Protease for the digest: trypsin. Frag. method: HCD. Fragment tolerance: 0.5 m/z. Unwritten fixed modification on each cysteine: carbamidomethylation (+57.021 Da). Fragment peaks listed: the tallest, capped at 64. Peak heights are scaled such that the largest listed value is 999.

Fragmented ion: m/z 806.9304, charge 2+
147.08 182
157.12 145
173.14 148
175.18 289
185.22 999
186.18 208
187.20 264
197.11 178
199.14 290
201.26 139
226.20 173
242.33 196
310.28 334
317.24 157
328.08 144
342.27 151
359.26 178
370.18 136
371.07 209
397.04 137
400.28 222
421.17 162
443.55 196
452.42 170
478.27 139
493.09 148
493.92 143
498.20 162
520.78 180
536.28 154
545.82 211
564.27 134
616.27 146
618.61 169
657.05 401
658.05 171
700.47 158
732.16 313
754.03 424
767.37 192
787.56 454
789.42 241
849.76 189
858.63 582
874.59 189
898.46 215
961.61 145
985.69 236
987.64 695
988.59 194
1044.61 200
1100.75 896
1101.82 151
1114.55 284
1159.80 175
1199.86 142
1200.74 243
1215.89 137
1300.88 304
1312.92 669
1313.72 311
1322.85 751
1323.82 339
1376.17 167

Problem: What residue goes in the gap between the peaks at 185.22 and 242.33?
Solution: Spacing 57.11 -> glycine (G), residue mass 57.02.

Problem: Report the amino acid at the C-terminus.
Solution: R, that is, arginine.

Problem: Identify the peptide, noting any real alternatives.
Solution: LAGATVIEASPEDALR
Conf.: almost certain, 99%
Runners-up: none

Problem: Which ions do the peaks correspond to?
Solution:
mz,ion
175.18,y1
185.22,b2
242.33,b3
359.26,y3
700.47,y6
787.56,y7
858.63,y8
987.64,y9
988.59,y9 iso1
1100.75,y10
1101.82,y10 iso1
1199.86,y11
1300.88,y12

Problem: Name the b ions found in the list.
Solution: b2 and b3.

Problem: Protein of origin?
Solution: V-type ATP synthase, F subunit (DR_0699, Q9RWG9), residues 25 to 40.